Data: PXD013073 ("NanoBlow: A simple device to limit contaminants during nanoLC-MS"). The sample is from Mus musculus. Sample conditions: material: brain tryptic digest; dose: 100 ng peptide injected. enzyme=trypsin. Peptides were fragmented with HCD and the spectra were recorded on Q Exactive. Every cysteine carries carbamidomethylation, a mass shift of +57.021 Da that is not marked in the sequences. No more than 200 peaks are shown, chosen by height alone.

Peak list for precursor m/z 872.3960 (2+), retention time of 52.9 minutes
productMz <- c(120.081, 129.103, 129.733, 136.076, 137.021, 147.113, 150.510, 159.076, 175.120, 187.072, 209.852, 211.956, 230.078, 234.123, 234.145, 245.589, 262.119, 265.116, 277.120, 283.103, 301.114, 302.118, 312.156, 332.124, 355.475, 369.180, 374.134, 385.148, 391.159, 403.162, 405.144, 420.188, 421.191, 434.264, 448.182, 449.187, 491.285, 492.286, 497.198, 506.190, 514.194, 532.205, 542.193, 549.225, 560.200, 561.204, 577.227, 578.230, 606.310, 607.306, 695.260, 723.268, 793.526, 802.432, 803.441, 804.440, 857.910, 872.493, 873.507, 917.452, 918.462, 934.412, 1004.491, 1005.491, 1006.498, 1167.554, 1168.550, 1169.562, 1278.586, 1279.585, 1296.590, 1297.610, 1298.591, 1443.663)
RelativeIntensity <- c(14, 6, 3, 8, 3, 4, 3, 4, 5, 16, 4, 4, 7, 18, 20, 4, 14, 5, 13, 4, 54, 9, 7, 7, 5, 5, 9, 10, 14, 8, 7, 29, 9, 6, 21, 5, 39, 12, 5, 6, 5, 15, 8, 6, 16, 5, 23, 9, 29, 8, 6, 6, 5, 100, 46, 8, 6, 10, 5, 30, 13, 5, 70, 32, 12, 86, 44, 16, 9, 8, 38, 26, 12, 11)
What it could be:
#1 ADNFEYSDPVDGSISK	99%
Formula: C75H110N18O30; Precursor mass error: +8.0 ppm; Matched intensity: 83%; Bond coverage: 12 of 15; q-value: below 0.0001; Source protein: Phosphoglucomutase-1 (Pgm1, Q9D0F9); Protein's organism: Mus musculus
Matched peaks: 120.08 = imm(F) | 129.10 = y1-H2O | 136.08 = imm(Y) | 147.11 = y1 | 159.08 = a2 | 187.07 = b2 | 230.08 = DN internal | 234.12 = NF-CO internal | 234.15 = y2 | 262.12 = NF internal | 277.12 = FE internal | 283.10 = b3-H2O | 301.11 = b3 | 302.12 = b3 isotope | 312.16 = DPV internal | 369.18 = PVDG internal | 391.16 = NFE internal | 420.19 = a4 | 421.19 = a4 isotope | 434.26 = y4 | 448.18 = b4 | 449.19 = b4 isotope | 491.29 = y5 | 492.29 = y5 isotope | 506.19 = DNFE internal | 560.20 = b5-NH3 | 561.20 = b5-NH3 isotope | 577.23 = b5 | 578.23 = b5 isotope | 606.31 = y6 | 723.27 = b6-NH3 | 802.43 = y8 | 803.44 = y8 isotope | 804.44 = y8 2nd isotope | 917.45 = y9 | 918.46 = y9 isotope | 1004.49 = y10 | 1005.49 = y10 isotope | 1006.50 = y10 2nd isotope | 1167.55 = y11 | 1168.55 = y11 isotope | 1169.56 = y11 2nd isotope | 1278.59 = y12-H2O | 1279.59 = y12-H2O isotope | 1296.59 = y12 | 1443.66 = y13